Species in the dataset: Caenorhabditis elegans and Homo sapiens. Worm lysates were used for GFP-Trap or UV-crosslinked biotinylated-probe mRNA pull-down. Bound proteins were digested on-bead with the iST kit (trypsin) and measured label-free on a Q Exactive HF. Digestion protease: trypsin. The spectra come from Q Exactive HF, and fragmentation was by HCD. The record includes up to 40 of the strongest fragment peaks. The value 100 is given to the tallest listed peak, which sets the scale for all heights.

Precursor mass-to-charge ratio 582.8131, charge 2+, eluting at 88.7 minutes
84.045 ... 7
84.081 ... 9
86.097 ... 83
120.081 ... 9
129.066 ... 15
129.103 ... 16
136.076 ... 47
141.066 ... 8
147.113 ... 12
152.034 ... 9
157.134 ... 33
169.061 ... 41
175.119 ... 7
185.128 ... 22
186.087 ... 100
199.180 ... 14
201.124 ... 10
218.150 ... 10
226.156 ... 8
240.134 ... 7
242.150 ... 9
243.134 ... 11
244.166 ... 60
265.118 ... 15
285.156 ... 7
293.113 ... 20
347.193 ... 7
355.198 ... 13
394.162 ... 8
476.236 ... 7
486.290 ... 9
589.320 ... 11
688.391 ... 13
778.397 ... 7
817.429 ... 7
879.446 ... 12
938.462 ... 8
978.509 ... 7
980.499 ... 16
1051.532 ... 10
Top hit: IAYEVLEEAK
ID confidence: confident
PTMs: none; Molecular formula: C53H85N11O18; Calculated mass: 1163.6074 Da; Error: +3.6 ppm; Matched intensity: 44%; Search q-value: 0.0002; Species: Caenorhabditis elegans; Precursor neutral mass: 1163.612 Da; Residues whose order the peaks leave open: none
Ions assigned: 84.05 = imm. E-H2O | 84.08 = imm. K-NH3 | 86.10 = imm. L/I | 129.10 = y1-H2O+ | 136.08 = imm. Y | 147.11 = y1+ | 157.13 = a2+ | 185.13 = b2+ | 201.12 = y2-NH3+ | 218.15 = y2+ | 347.19 = y3+ | 476.24 = y4+ | 589.32 = y5+ | 688.39 = y6+ | 817.43 = y7+ | 980.50 = y8+ | 1051.53 = y9+